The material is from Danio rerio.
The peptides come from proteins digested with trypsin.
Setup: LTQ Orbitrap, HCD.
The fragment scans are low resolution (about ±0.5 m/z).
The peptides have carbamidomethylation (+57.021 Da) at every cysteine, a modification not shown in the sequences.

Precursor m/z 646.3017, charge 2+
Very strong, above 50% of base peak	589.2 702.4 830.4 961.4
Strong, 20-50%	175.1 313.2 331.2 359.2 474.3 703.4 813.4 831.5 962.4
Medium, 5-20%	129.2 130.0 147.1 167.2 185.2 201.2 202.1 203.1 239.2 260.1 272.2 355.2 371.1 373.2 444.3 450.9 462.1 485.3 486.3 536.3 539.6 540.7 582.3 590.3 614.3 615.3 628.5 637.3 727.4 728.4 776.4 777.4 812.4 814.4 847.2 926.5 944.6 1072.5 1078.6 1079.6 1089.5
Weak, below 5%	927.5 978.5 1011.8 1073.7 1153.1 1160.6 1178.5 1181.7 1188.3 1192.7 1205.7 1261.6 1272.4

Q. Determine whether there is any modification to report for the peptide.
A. No modification to report.

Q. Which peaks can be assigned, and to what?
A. {"y3 +ALR": 359.2, "y4 +D": 474.3, "y5 +D": 589.2, "y6 +L": 702.4, "y7 +Q": 830.4, "y8 +M": 961.4, "b2 +DS": 203.1, "b3 +Q": 331.2, "b4 +M": 462.1, "y7-H2O": 812.4, "y7-NH3": 813.4, "y8-NH3": 944.6, "y9-NH3": 1072.5, "b2-H2O": 185.2, "b3-H2O": 313.2, "b4-H2O": 444.3, "y1 or a2": 175.1, "p-H2O++": 637.3, "y7-NH3 isotope": 814.4, "y7 isotope": 831.5, "y8 isotope": 962.4}

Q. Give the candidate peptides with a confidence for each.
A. {"DSQMQLDDALR": "almost certain"}

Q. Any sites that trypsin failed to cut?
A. The peptide contains none.